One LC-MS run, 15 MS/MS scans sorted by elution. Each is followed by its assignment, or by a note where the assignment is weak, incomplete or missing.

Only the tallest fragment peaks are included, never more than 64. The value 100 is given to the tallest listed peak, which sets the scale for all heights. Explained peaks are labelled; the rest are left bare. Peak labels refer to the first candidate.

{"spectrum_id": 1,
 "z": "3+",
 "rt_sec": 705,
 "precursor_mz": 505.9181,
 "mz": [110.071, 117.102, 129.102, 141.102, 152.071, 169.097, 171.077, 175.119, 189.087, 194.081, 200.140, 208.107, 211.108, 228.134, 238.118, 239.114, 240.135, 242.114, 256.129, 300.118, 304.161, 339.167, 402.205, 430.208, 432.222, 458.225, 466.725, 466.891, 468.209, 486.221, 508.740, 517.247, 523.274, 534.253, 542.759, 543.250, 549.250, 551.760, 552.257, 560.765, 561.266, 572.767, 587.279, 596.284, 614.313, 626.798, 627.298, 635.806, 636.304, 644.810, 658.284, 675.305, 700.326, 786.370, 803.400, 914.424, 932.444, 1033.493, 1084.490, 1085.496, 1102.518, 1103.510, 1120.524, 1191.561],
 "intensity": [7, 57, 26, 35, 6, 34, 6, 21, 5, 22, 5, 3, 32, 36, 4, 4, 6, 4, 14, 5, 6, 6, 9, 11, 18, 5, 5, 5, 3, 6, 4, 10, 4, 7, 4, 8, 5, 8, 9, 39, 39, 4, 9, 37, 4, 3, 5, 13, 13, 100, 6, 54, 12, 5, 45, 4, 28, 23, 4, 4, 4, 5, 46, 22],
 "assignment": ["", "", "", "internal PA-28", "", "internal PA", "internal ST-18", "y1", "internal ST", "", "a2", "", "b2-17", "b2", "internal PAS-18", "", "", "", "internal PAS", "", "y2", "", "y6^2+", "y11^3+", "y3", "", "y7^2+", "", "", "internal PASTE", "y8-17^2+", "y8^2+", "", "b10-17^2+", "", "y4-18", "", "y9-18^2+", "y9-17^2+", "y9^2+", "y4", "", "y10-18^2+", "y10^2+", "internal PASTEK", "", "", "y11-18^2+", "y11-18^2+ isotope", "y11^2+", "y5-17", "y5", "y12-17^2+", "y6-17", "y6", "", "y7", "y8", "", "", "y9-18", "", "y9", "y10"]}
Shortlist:
  VQPASTEKNEQER (confidence 0.99)
Modified residues: none | Cleavages seen: 11 of 12 | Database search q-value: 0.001 | Specificity: one end was not made by the enzyme

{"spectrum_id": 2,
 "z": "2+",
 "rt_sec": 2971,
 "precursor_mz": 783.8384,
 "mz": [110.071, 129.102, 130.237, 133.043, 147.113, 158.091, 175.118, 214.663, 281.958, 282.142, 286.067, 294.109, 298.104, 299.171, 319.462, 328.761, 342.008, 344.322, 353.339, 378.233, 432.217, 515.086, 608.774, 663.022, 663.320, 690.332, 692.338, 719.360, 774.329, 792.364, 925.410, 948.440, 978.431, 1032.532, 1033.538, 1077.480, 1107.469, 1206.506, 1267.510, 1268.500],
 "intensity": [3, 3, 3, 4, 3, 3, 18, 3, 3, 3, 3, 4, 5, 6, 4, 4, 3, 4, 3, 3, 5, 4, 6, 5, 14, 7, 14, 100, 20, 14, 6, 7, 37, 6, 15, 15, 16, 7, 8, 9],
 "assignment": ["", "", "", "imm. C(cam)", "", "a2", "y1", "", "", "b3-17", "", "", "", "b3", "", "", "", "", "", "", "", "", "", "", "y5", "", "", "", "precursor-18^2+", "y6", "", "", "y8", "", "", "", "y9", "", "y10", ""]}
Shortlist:
  QGLC(+57.02)EGEEC(+57.02)SQLR as its M+1 isotope (confidence 0.99)
Modified residues: carbamidomethylation on C4 and carbamidomethylation on C9 | Cleavages seen: 6 of 12 | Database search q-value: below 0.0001 | Source protein: Tetratricopeptide repeat protein 17 (MEDL_37213, A0A8S3SR38) | Protein positions: 404-416 | Protein's organism: Mytilus edulis

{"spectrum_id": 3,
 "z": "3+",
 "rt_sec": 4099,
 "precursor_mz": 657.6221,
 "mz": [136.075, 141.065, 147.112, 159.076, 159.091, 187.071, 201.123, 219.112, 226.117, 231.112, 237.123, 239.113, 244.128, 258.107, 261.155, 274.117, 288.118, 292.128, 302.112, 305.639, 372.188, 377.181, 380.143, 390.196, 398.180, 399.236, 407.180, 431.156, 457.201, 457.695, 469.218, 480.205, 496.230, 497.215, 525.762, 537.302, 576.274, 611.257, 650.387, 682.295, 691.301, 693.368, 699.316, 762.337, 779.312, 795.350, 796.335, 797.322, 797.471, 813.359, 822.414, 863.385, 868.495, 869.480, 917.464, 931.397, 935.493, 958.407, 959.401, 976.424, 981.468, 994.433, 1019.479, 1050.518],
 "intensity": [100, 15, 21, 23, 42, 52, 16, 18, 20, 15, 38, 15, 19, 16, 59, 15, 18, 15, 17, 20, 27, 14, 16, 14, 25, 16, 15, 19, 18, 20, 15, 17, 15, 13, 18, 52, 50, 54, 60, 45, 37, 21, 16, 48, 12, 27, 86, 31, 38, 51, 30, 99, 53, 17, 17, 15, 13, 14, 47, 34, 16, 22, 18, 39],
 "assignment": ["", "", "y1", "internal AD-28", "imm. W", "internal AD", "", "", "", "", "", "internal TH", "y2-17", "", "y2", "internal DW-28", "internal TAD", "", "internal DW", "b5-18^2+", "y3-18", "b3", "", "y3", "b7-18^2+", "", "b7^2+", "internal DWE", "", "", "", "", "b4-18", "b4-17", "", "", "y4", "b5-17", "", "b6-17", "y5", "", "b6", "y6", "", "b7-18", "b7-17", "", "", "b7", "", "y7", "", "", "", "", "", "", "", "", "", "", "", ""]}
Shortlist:
  QFTHNANFM(+15.99)TADWENK as its M+1 isotope (confidence 0.99)
Modified residues: oxidation on M9 | Cleavages seen: 10 of 15 | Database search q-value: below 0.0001

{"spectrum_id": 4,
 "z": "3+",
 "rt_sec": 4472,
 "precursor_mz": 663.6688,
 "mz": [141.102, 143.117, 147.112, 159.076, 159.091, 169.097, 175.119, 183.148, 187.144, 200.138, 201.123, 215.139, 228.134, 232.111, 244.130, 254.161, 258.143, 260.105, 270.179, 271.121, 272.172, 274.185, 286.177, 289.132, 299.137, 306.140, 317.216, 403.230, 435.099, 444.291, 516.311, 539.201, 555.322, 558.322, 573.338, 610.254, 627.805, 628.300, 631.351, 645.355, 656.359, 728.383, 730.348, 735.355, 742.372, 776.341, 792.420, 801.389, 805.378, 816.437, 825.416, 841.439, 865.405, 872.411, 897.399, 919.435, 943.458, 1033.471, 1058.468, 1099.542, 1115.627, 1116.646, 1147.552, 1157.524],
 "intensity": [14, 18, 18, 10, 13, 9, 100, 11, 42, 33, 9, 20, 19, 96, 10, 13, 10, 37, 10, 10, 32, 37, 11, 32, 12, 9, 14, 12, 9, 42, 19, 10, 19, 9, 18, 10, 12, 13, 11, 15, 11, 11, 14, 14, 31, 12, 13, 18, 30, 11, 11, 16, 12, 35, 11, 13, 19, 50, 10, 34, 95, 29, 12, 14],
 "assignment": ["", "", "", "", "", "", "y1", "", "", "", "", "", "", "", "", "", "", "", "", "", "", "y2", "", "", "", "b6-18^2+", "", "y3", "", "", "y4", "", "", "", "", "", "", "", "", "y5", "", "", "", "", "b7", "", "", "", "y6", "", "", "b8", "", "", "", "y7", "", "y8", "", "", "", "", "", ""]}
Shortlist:
  AANEDKIVINNC(+57.02)ELEVR as its M+2 isotope (confidence 0.99)
Modified residues: carbamidomethylation on C12 | Cleavages seen: 10 of 16 | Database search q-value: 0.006

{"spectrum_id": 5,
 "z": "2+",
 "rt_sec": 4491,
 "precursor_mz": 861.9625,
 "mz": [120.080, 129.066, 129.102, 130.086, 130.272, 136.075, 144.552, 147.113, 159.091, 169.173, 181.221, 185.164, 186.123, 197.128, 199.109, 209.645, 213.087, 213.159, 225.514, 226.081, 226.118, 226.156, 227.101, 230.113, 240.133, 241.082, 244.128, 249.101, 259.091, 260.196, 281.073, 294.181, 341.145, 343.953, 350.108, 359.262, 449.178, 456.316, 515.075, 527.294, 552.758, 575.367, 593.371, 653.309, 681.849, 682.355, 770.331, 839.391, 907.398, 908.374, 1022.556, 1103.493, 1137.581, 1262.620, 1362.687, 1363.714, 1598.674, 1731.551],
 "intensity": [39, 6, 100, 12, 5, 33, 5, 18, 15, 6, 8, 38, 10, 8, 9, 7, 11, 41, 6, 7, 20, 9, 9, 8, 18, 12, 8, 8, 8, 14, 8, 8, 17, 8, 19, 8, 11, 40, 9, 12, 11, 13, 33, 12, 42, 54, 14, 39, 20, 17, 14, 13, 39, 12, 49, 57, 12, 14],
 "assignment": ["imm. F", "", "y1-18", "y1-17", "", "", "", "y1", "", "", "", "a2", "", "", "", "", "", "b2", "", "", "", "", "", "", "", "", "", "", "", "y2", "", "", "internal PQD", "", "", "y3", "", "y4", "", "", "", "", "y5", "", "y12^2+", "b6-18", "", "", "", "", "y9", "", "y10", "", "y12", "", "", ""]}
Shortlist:
  VLFPQDNTVDHPVIK as its M+1 isotope (confidence 0.99)
Modified residues: none | Cleavages seen: 9 of 14 | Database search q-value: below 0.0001 | Source protein: PLXNA (MEDL_1020, A0A8S3PQ76) | Protein positions: 906-920 | Protein's organism: Mytilus edulis

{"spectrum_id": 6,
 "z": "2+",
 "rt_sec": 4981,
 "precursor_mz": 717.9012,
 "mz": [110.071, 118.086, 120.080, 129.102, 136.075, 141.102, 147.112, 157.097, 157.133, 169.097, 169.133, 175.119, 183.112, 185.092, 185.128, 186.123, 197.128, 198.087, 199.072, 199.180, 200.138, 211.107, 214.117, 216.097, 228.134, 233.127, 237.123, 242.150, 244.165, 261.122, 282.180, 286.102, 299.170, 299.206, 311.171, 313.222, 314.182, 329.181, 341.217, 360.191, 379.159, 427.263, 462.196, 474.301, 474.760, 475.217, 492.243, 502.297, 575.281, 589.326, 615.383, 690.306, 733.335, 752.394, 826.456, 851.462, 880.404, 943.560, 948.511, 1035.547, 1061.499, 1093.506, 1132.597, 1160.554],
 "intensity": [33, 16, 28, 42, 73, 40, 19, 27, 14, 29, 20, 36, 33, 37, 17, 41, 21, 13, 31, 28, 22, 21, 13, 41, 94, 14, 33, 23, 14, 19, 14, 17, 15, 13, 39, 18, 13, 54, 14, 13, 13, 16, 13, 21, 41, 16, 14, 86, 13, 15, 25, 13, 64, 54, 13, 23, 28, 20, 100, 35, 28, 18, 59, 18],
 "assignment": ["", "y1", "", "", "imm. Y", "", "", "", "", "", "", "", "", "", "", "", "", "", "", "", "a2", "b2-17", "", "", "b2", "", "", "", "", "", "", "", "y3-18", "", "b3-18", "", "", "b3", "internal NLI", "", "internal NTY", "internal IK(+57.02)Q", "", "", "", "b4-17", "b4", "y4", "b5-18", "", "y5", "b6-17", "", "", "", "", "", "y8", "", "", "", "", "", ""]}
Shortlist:
  INTYTNLIK(+57.02)QAV (confidence 0.75)

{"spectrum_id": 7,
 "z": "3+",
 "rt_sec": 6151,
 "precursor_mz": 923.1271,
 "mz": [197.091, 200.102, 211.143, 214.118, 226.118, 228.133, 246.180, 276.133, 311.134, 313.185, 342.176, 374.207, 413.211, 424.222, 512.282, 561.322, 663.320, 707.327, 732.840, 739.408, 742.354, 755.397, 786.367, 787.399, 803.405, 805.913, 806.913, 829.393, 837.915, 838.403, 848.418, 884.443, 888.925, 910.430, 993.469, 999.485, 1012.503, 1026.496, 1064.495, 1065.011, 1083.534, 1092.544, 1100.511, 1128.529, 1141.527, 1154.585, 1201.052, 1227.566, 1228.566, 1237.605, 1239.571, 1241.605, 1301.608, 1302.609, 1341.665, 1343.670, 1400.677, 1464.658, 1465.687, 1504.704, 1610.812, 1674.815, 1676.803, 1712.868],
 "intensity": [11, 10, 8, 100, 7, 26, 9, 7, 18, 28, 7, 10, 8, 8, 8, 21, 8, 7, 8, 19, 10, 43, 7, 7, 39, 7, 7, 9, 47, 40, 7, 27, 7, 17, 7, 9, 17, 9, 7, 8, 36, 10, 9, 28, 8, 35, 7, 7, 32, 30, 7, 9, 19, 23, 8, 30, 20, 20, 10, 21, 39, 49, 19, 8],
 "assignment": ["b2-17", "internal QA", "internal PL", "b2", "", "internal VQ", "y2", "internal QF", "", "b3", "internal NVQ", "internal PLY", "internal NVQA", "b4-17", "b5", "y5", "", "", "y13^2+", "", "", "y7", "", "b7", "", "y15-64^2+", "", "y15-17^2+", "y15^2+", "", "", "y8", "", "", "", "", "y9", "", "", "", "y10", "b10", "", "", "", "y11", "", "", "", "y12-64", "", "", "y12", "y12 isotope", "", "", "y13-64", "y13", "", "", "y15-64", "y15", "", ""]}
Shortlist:
  VNVQAQFGFTPLYM(+15.99)AAQEGHSEVVK as its M+1 isotope (confidence 0.99)
Modified residues: oxidation on M14 | Cleavages seen: 14 of 24 | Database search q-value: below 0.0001 | Source protein: ANK (MEDL_67026, A0A8S3VL63) | Protein positions: 116-140 | Protein's organism: Mytilus edulis

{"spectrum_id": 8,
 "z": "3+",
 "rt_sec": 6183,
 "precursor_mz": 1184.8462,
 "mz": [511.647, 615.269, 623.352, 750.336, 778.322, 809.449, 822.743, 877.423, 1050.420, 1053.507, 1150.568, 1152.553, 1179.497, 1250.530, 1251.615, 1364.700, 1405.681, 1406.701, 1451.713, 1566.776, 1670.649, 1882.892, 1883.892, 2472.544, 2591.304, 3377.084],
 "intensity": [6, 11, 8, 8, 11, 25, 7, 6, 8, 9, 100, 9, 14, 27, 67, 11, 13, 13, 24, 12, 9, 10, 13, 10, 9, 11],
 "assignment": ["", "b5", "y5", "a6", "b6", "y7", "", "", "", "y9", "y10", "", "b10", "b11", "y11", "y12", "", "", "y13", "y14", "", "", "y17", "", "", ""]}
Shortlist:
  GFC(+57.02)HLYSGQEAC(+57.02)C(+57.02)VGMEN(+0.98)SITPEDSVITAYR (confidence 0.85)
  GFC(+57.02)HLYSGQEAC(+57.02)C(+57.02)VGMENSITPEDSVITAYR as its M+1 isotope (confidence 0.05)
The extra dalton could be deamidation or an isotope peak.
Modified residues: carbamidomethylation on C3, carbamidomethylation on C12, carbamidomethylation on C13 and deamidation on N18 | Cleavages seen: 13 of 30 | Source protein: Pyruvate dehydrogenase E1 component subunit alpha (MEDL_43508, A0A8S3THU1) | Protein positions: 84-114 | Protein's organism: Mytilus edulis

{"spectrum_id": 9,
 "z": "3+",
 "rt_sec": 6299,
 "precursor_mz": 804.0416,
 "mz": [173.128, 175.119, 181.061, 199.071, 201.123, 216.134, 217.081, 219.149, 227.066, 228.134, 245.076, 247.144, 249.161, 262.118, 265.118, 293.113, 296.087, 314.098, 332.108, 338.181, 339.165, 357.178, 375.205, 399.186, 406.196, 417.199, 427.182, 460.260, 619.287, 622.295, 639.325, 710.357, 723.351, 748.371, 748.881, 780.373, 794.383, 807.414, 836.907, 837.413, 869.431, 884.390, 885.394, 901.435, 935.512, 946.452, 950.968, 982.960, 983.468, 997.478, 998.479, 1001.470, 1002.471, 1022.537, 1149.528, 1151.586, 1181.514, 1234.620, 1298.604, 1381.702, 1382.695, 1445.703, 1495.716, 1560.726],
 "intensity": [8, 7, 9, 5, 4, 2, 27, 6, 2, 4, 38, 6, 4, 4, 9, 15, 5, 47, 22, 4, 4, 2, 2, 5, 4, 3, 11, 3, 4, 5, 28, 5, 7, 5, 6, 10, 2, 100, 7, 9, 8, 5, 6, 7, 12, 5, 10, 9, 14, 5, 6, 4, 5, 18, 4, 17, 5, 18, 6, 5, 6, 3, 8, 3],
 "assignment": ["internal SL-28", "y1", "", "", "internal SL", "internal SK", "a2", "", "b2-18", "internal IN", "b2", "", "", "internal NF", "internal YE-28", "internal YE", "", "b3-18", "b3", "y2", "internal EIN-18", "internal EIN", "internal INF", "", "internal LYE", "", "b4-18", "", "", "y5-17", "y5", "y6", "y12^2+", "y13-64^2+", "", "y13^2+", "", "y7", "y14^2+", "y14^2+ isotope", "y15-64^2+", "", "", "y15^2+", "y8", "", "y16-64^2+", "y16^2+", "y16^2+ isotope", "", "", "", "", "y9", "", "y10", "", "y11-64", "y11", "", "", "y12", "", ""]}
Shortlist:
  DESLYEINFM(+15.99)ESKPAPGFYR as its M+1 isotope (confidence 0.99)
Modified residues: oxidation on M10 | Cleavages seen: 16 of 19 | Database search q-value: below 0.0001 | Source protein: Dolichyl-diphosphooligosaccharide--protein glycosyltransferase subunit 2 (MEDL_56107, A0A8S3UP20) | Protein positions: 325-344 | Protein's organism: Mytilus edulis

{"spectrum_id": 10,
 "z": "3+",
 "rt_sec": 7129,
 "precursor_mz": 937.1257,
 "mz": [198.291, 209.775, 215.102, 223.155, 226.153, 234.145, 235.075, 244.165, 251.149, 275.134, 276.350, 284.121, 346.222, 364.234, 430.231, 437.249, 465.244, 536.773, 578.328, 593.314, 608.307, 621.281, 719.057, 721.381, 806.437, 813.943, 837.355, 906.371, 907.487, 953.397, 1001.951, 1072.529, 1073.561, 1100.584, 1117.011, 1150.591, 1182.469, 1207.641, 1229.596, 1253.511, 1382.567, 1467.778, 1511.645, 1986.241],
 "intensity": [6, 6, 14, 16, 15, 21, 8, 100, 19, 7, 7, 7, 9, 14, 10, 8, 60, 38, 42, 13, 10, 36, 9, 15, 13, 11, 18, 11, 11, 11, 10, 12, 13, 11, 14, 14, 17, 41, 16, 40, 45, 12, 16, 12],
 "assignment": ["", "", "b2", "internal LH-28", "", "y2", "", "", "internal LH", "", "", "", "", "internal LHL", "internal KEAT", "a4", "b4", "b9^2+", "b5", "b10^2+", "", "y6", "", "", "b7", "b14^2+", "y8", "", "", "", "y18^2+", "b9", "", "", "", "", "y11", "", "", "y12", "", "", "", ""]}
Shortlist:
  DVLHLLDEHLLKEATEDTDSGNESK as its M+1 isotope (confidence 0.99)
Modified residues: none | Cleavages seen: 11 of 24 | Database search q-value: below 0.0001 | Source protein: YWHAB_Q_Z (MEDL_691, A0A8S3PR18) | Protein positions: 103-127 | Protein's organism: Mytilus edulis

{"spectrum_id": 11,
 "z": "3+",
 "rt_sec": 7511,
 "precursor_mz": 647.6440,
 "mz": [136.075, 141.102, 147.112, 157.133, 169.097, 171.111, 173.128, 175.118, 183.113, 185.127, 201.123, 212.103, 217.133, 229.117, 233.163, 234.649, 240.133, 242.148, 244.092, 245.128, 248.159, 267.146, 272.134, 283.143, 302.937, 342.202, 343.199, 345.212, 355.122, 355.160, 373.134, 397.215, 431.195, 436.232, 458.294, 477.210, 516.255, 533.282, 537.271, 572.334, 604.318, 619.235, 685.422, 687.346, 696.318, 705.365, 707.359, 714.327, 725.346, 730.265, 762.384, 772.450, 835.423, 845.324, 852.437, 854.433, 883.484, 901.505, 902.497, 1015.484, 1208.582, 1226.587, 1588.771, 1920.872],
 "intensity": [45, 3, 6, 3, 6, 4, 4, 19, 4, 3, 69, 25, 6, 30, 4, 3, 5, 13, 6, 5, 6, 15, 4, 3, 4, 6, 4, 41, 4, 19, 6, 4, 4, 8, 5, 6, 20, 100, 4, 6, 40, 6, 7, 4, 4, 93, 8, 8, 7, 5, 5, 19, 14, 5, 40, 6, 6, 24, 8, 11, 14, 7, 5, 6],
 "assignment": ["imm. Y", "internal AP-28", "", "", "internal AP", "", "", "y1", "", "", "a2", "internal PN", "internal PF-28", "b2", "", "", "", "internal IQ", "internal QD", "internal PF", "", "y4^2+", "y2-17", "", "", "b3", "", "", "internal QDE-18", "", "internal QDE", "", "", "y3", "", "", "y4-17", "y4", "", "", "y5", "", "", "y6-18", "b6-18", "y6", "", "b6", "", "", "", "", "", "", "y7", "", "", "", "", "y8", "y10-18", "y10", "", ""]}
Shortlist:
  DIIQDEPNYFTAPFNR as its M+1 isotope (confidence 0.99)
Modified residues: none | Cleavages seen: 10 of 15 | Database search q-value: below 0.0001 | Source protein: Anoctamin (MEDL_32755, A0A8S3SME7) | Protein positions: 237-252 | Protein's organism: Mytilus edulis

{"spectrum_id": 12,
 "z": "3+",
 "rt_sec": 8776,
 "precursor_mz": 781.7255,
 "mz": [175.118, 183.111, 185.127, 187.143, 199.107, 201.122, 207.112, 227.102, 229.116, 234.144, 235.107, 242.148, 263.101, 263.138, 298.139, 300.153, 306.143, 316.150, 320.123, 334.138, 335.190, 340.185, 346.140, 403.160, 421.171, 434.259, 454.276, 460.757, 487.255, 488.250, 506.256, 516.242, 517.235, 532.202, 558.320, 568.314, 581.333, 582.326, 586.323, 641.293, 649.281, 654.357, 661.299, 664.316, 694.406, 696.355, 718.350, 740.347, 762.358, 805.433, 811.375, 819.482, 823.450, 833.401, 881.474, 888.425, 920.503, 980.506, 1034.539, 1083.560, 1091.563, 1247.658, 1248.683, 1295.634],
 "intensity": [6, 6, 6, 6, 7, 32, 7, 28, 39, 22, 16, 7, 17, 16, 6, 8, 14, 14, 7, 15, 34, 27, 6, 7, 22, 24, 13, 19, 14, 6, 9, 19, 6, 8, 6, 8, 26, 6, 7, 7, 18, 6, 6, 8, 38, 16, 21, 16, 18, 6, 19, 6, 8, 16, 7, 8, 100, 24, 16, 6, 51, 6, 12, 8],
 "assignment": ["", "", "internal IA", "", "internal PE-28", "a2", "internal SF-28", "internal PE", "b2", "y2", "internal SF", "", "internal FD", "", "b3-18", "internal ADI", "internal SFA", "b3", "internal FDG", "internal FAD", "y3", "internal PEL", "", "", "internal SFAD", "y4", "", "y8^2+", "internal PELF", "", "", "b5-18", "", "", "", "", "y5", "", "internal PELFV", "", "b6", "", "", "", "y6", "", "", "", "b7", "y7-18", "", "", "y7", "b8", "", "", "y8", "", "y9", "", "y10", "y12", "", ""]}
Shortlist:
  VESFADIAFDGVGNPELFVTSK as its M+1 isotope (confidence 0.99)
Modified residues: none | Cleavages seen: 15 of 21 | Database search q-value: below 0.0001 | Source protein: Uncharacterized protein (MEDL_39, A0A8S3PP26) | Protein positions: 605-626 | Protein's organism: Mytilus edulis

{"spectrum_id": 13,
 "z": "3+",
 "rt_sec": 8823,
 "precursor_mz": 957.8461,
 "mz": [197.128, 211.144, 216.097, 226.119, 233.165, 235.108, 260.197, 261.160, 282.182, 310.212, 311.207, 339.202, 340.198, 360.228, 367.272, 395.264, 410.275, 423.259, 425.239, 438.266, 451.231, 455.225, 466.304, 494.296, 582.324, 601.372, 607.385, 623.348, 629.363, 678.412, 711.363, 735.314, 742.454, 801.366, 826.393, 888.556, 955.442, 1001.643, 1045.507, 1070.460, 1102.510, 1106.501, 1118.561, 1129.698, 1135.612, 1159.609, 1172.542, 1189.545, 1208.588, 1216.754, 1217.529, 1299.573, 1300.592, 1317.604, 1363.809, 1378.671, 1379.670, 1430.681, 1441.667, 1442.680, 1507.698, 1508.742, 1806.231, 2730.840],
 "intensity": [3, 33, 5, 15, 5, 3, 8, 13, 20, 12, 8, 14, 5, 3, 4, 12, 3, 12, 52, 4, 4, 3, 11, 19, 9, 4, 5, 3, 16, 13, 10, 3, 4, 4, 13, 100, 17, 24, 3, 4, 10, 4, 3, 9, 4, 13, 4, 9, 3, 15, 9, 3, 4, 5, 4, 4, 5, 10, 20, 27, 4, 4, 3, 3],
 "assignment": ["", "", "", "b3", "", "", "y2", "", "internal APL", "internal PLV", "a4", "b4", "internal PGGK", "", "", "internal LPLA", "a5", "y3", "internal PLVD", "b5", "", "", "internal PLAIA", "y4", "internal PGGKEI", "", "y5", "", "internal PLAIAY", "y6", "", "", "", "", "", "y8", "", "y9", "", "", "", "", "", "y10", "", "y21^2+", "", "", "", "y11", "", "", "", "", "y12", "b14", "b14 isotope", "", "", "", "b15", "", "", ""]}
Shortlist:
  GAPLVDPGGKEIEDEFSQLPLAIAYLK as its M+1 isotope (confidence 0.99)
Modified residues: none | Cleavages seen: 15 of 26 | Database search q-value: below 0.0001 | Source protein: Mitochondrial import inner membrane translocase subunit TIM50 (MEDL_65062, A0A8S3V7C5) | Protein positions: 130-156 | Protein's organism: Mytilus edulis

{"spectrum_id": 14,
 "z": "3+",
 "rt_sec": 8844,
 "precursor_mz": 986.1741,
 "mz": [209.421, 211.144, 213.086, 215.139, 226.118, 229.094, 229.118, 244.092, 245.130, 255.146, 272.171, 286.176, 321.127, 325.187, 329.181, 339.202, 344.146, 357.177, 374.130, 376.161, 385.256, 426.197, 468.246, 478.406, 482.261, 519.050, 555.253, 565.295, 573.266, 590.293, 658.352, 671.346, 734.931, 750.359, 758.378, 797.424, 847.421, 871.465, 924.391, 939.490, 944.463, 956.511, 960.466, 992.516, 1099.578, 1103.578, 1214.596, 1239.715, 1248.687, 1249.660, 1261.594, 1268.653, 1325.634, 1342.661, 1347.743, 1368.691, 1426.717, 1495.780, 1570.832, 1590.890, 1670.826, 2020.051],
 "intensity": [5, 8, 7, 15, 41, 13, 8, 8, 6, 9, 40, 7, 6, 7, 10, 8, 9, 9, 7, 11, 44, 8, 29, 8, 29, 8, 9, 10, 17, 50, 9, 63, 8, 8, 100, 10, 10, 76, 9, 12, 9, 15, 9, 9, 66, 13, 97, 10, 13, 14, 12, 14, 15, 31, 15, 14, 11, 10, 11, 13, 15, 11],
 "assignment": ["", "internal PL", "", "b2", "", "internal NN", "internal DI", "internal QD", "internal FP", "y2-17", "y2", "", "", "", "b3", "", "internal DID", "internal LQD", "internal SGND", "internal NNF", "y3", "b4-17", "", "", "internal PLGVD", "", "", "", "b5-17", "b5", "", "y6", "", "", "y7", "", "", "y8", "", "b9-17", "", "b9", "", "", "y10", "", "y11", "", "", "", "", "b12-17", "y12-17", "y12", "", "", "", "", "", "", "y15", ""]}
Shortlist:
  TLNNFPLGVDTLTNLQDIDLSGNDLPR as its M+1 isotope (confidence 0.98)
Modified residues: none | Cleavages seen: 13 of 26 | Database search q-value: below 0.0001 | Source protein: Protein flightless-1 homolog,Protein flightless-1 (MEDL_56595, A0A8S3ULR6) | Protein positions: 881-907 | Protein's organism: Mytilus edulis

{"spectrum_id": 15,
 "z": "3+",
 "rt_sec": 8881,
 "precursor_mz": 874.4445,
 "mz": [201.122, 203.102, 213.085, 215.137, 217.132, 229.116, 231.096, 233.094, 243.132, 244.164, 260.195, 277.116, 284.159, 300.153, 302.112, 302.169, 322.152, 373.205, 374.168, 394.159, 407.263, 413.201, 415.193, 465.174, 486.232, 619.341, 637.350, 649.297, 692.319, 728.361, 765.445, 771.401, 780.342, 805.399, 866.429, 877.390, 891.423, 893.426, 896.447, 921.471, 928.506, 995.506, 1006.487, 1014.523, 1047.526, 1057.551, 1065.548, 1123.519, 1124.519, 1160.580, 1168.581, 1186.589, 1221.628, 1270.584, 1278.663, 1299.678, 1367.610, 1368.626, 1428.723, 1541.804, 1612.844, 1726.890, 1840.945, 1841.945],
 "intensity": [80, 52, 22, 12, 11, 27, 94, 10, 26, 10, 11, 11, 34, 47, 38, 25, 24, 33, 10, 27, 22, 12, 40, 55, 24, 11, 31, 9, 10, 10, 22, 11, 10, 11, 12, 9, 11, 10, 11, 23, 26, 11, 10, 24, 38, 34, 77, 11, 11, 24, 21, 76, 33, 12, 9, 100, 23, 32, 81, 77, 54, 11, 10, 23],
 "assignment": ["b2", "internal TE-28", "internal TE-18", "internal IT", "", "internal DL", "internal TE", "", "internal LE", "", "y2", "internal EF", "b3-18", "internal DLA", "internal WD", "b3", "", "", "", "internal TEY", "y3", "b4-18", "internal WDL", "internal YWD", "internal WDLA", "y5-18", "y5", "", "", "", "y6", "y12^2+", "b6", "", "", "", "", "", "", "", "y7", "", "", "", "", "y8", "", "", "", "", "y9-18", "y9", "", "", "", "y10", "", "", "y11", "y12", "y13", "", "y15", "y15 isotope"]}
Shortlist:
  SITEYWDLALEIEEYKTEFLK as its M+1 isotope (confidence 0.99)
Modified residues: none | Cleavages seen: 14 of 20 | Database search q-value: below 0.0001

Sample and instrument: Sample: Mytilus edulis. Recorded for this sample: material: digestive gland mitochondria; extract: phosphoprotein enrichment; treatment: normoxic control. Peptides were produced with trypsin as the protease. The measurements were made on Q Exactive.